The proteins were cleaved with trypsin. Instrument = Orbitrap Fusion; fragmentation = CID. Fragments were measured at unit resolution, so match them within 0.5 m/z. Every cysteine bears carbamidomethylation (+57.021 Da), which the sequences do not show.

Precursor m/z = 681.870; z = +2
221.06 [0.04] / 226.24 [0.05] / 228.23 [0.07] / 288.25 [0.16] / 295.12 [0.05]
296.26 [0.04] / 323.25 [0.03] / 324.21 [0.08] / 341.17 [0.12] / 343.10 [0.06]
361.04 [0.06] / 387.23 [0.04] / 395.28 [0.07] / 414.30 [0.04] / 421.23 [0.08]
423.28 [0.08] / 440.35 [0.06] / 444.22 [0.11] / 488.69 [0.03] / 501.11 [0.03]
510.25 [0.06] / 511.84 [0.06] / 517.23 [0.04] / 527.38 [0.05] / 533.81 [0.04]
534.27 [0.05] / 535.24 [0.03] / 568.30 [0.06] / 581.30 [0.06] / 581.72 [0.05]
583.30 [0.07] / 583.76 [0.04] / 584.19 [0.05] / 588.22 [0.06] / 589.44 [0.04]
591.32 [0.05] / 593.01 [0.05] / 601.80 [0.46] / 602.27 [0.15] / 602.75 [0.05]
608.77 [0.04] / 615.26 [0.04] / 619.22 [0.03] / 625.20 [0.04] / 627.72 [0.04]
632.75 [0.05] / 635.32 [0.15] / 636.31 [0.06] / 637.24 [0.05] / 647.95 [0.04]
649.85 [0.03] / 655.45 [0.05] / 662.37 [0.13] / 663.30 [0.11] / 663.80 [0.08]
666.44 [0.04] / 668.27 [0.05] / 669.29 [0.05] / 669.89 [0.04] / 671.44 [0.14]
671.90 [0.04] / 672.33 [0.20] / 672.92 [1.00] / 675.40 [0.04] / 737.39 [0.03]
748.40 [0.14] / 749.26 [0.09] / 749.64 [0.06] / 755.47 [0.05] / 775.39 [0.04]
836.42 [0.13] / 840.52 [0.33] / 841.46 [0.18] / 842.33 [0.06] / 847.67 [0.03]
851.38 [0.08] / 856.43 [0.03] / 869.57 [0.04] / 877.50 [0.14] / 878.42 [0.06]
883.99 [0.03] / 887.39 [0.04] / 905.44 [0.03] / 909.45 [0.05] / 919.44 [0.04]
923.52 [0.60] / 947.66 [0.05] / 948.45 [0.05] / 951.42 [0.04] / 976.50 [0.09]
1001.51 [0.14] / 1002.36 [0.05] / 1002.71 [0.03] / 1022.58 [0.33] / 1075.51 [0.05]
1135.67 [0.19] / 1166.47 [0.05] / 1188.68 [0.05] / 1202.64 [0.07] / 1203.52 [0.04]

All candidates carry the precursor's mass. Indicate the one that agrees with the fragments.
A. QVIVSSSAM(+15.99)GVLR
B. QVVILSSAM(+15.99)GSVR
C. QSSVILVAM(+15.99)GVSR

A, that is, QVIVSSSAM(+15.99)GVLR.

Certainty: very strong, 99%
Fragment matches: 228.23: b2 | 288.25: y2 | 323.25: b3-H2O | 324.21: b3-NH3 | 341.17: b3 | 387.23: y3 | 423.28: b4-NH3 | 440.35: b4 | 444.22: y4 | 510.25: b5-NH3 | 527.38: b5 | 591.32: y5 | 662.37: y6 | 672.92: p-H2O++ | 755.47: b8-NH3 | 836.42: y8 | 905.44: y9-H2O | 919.44: b9 | 923.52: y9 | 976.50: b10 | 1022.58: y10 | 1075.51: b11 | 1135.67: y11 | 1188.68: b12